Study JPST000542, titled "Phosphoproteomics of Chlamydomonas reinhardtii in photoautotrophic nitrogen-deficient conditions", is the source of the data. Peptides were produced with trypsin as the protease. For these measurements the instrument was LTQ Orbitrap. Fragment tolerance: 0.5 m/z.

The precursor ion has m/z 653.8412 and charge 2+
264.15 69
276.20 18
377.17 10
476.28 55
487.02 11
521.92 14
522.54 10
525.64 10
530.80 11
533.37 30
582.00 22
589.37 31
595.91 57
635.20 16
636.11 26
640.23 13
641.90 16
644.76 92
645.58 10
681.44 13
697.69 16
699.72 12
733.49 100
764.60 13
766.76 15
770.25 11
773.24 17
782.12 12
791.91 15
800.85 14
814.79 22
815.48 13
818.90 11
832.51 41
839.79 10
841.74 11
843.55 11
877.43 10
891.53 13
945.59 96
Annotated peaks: y2 = 276.20, y5 = 533.37, y7 = 733.49, y8 = 832.51, y9 = 945.59, y10++ = 521.92, y8-NH3 = 815.48, b3-H3PO4 = 264.15, b4-H3PO4 = 377.17, b6-H3PO4 = 589.37, y4 or b5-H3PO4 = 476.28, prec-H2O++ = 644.76
Best match: S[Phospho]PPLVLSGSLTR
ID confidence: 0.99
PTMs: phosphorylation on S1; Bonds covered: 6 of 11; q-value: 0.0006